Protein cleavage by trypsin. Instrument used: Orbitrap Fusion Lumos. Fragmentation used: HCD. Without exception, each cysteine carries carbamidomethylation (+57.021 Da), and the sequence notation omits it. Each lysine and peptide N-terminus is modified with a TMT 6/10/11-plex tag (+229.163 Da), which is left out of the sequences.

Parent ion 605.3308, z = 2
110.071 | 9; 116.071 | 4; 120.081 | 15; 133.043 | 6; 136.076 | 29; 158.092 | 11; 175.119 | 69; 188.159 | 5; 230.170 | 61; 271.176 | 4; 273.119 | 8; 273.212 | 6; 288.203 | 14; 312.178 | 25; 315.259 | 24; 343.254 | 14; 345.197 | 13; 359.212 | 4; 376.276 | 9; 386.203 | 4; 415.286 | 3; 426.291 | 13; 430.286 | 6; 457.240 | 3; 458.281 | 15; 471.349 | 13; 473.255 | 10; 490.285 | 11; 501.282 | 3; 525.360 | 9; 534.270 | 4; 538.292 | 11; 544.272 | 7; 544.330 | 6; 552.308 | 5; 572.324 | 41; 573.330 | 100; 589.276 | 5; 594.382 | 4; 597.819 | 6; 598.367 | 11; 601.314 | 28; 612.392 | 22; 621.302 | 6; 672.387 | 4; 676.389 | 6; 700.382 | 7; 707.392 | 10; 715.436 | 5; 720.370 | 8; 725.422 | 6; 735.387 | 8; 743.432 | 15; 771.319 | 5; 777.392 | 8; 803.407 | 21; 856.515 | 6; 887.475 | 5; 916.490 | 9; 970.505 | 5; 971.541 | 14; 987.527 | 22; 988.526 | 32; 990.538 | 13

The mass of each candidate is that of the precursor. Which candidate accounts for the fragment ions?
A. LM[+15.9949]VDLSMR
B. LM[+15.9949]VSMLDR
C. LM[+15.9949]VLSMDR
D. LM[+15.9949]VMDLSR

B

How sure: 0.99
Peak assignments: 175.119 (y1); 534.270 (y4); 621.302 (y5); 720.370 (y6); 343.254 (b1); 490.285 (b2); 676.389 (b4); 158.092 (y1-NH3); 273.119 (y2-NH3); 386.203 (y3-NH3); 803.407 (y7-CH4SO); 426.291 (b2-CH4SO); 525.360 (b3-CH4SO); 612.392 (b4-CH4SO); 743.432 (b5-CH4SO); 856.515 (b6-CH4SO); 971.541 (b7-CH4SO); 315.259 (a1); 573.330 (p-CH4SO++); 230.170 (whole tag)